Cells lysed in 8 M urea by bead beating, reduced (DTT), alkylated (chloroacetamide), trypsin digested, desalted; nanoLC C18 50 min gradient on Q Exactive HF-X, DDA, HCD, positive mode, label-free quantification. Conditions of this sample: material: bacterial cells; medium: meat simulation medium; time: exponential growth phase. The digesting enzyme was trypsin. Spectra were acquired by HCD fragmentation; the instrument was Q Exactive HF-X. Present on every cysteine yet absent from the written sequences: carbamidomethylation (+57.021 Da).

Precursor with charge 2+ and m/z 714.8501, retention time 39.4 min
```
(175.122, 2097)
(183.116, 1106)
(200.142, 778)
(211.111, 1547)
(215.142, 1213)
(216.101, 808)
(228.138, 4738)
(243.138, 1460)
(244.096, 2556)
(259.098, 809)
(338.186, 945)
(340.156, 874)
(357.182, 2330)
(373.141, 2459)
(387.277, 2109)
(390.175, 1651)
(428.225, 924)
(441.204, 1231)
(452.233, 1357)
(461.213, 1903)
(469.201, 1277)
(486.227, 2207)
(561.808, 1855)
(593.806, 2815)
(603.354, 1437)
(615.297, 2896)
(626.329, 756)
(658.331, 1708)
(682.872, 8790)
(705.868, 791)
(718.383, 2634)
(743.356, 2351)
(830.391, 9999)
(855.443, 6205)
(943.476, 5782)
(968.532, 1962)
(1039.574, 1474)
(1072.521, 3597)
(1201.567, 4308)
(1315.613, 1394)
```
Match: INEELSQYNYR (firm, 99%)
Modified residues: none
Calculated monoisotopic mass: 1427.6681 Da
Precursor error: +12.3 ppm
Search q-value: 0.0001
Measured neutral mass: 1427.686 Da
Stretches of unproven order: none
Fragment ions:
y6	830.391
y7	943.476
b2	228.138
y9	1201.567
y8	1072.521
y4	615.297
NE internal	244.096
NEE internal	373.141
y5	743.356
b3	357.182
b4	486.227
y1	175.122
b2-17	211.111
y10	1315.613
y3	452.233
b4-17	469.201
y2	338.186
b3-17	340.156
EE internal	259.098
SQ internal	216.101
a2	200.142
Apparently also in the isolation window: IEM[Oxidation]ALHDTDVLR [z=2] - b2 243.138, y3 387.277, b3 390.175, b4 461.213, y5 603.354, y6 718.383, y7 855.443, y8 968.532, y9 1039.574